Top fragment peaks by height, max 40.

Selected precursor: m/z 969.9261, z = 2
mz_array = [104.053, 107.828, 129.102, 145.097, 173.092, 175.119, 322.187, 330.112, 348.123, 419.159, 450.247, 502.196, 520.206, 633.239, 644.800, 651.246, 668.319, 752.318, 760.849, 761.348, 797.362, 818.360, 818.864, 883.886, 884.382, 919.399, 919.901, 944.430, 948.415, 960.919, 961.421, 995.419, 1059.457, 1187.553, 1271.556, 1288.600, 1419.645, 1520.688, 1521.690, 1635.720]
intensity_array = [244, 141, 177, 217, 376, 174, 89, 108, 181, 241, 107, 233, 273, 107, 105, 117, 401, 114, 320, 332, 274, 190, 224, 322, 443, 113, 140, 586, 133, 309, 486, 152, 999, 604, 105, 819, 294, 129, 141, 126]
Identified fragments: y8 1059.457, y10 1288.600, y9 1187.553, y7 944.430, prec-H2O^2 13C 961.421, y14^2 13C 884.382, y5 668.319, b2 173.092, y12^2 13C 761.348, y14^2 883.886, y12^2 760.849, prec-H2O^2 960.919, y11 1419.645, y6 797.362, b5 520.206, imm. M 104.053, b4 419.159, b5-H2O 502.196, y13^2 13C 818.864, a2 145.097, y13^2 818.360, int MDT 348.123, y1 175.119, b9 995.419, y12 13C 1521.690, y15^2 13C 919.901, y12 1520.688, y13 1635.720, b6 651.246, y15^2 919.399, int MDT-H2O 330.112, y3 450.247, b6-H2O 633.239, y10^2 644.800, y2 322.187
Rank 1: TAMDTMTKDFESMQFR
ID confidence: firm, 99%
Molecular formula: C81H127N21O28S3
Theoretical neutral mass: 1937.8322 Da
Share of listed intensity explained: 94%
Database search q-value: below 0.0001
Organism: Akkermansia muciniphila
Stretches of unproven order: S12-M13

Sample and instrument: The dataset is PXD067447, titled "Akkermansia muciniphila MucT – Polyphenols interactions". Organism of origin: Akkermansia muciniphila ATCC BAA-835. Conditions of this sample: strain: MucT (ATCC BAA-835); material: cells; medium: basal medium; treatment: vehicle control; time: 12 h. Proteins were proteolysed with trypsin. Spectra were acquired by HCD fragmentation; the instrument was Orbitrap Exploris 480.